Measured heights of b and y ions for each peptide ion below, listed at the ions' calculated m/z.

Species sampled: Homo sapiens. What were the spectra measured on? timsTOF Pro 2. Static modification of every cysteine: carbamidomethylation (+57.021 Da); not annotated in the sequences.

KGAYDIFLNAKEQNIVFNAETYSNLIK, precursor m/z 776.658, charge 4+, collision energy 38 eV
187.144 5 "y3^2";
398.205 55 "b7^2";
487.324 28 "y4";
535.251 85 "b5";
574.356 11 "y5";
648.335 44 "b6";
650.333 54 "y11^2";
675.856 6 "b12^2";
737.419 66 "y6";
739.886 41 "b13^2";
795.404 37 "b7";
796.907 100 "b14^2";
813.430 74 "y14^2";
838.467 65 "y7";
853.449 52 "b15^2";
902.983 56 "b16^2";
908.488 34 "b8";
941.981 34 "y16^2";
967.509 33 "y8";
976.517 47 "b17^2";
1022.531 5 "b9";
1033.539 16 "b18^2";
1038.547 44 "y9";
1041.547 19 "y18^2";
1069.057 46 "b19^2";
1093.568 22 "b10";
1152.589 50 "y10";
1299.658 24 "y11";
1350.705 42 "b12";
1398.726 27 "y12"

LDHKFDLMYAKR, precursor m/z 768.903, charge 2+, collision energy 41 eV
366.177 90 "b3";
374.251 54 "y3";
494.272 69 "b4";
537.314 37 "y4";
641.341 89 "b5";
668.355 48 "y5";
756.367 34 "b6";
781.439 100 "y6";
869.452 37 "b7";
896.466 73 "y7";
1000.492 17 "b8";
1043.534 93 "y8";
1163.555 42 "b9";
1171.629 88 "y9";
1234.593 13 "b10";
1362.688 19 "b11";
1423.715 19 "y11"

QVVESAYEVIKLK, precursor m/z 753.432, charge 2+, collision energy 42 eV
228.134 51 "b2";
260.197 48 "y2";
327.203 100 "b3";
388.292 82 "y3";
501.376 58 "y4";
543.277 51 "b5";
600.444 66 "y5";
729.487 60 "y6";
777.378 26 "b7";
892.550 96 "y7";
963.587 45 "y8";
1050.619 55 "y9";
1118.573 35 "b10";
1179.662 79 "y10";
1278.730 38 "y11";
1377.799 38 "y12"

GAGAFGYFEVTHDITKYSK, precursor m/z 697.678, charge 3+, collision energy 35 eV
257.124 56 "b4";
397.208 19 "y3";
404.193 24 "b5";
461.214 29 "b6";
525.303 19 "y4";
546.788 34 "y9^2";
626.351 22 "y5";
660.843 54 "y11^2";
734.378 28 "y12^2";
739.435 28 "y6";
815.909 35 "y13^2";
844.420 100 "y14^2";
854.462 36 "y7";
900.389 15 "b9";
917.954 72 "y15^2";
953.473 30 "y16^2";
972.960 18 "b18^2";
981.983 75 "y17^2";
991.521 17 "y8";
1092.568 22 "y9";
1191.637 11 "y10";
1320.679 11 "y11";
1467.748 9 "y12"

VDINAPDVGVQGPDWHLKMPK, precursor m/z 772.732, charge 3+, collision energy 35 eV
215.103 11 "b2";
244.166 1 "y2";
328.187 6 "b3";
375.206 9 "y3";
442.230 15 "b4";
503.301 9 "y4";
513.267 24 "b5";
604.816 14 "y10^2";
668.845 11 "y11^2";
718.379 16 "y12^2";
725.346 9 "b7";
746.890 13 "y13^2";
753.444 10 "y6";
796.424 17 "y14^2";
824.415 9 "b8";
853.938 10 "y15^2";
881.436 8 "b9";
902.464 100 "y16^2";
937.983 33 "y17^2";
939.523 14 "y7";
971.495 9 "b18^2";
980.505 12 "b10";
995.004 25 "y18^2";
1051.546 19 "y19^2";
1054.550 11 "y8";
1109.060 16 "y20^2";
1151.603 1 "y9";
1208.625 12 "y10";
1336.683 9 "y11"

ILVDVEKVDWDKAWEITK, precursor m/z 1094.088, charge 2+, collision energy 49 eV
669.382 100 "b6";
676.366 82 "y5";
875.499 83 "y7";
896.545 68 "b8";
990.525 49 "y8";
1011.572 35 "b9";
1291.632 51 "y10";
1312.678 68 "b11"

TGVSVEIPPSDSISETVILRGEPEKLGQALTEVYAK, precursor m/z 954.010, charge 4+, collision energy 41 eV
345.177 53 "b4";
444.245 71 "b5";
573.288 100 "b6";
660.880 8 "y12^2";
686.372 71 "b7";
783.425 37 "b8";
823.456 45 "y7";
1266.189 19 "y23^2";
1467.277 30 "y27^2";
1515.803 15 "y28^2"